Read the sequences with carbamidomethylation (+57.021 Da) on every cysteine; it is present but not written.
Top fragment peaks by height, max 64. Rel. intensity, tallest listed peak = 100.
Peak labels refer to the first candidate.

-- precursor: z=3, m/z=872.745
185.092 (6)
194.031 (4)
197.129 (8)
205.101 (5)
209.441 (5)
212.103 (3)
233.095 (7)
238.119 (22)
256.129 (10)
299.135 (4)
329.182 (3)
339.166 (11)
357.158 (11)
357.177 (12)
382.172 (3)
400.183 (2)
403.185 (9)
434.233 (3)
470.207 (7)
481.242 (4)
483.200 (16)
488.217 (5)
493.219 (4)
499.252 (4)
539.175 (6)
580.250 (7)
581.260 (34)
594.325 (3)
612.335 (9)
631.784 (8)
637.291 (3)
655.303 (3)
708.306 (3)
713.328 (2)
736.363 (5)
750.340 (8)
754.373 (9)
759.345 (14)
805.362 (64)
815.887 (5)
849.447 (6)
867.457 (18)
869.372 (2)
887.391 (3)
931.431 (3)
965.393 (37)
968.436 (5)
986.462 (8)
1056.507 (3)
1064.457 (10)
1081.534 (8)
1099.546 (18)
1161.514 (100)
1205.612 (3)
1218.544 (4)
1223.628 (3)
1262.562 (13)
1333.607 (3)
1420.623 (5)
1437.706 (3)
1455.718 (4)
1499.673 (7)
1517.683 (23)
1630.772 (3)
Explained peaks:
493.219 y4
580.250 y5
708.306 y6
805.362 y7
403.185 y7++
965.393 y8
483.200 y8++
1064.457 y9
1161.514 y10
581.260 y10++
1262.562 y11
631.784 y11++
1333.607 y12
1420.623 y13
1517.683 y14
759.345 y14++
1630.772 y15
815.887 y15++
233.095 b2
488.217 b5
887.391 b9
986.462 b10
1099.546 b11
1455.718 b15
1499.673 y14-H2O
750.340 y14-H2O++
470.207 b5-H2O
1081.534 b11-H2O
1437.706 b15-H2O
205.101 a2
185.092 PS internal
197.129 PV internal
212.103 PN internal
238.119 PSA-H2O internal
256.129 PSA internal
299.135 PNS internal
357.158 PVC internal
357.177 TPSA internal
400.183 PNST internal
499.252 PNSTV internal
612.335 PNSTVL internal
Sequence: MTPSAPNSTVLPSATPVCPQSSACR - 99%
PTMs: only the fixed ones; Elemental formula: C107H178N32O38S3; Share of listed intensity explained: 83%; Bond coverage: 15 of 24; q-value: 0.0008; Source protein: Threonine synthase (thrC, P74193); Organism: Synechocystis sp.; Precursor neutral mass: 2615.213 Da; Cleavage: one end was not made by the enzyme

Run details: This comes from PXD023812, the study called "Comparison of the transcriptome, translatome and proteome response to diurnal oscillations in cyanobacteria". The analysed material came from Synechocystis sp. PCC 6803 substr. GT-I. Conditions of this sample: strain: PCC 6803 substrain GT-I; material: cells; medium: BG-11; setting: turbidostat photobioreactor, artificial day-night light regime, 7% CO2. Proteolysis was carried out with trypsin. Precursors were fragmented using HCD; instrument: Q Exactive HF.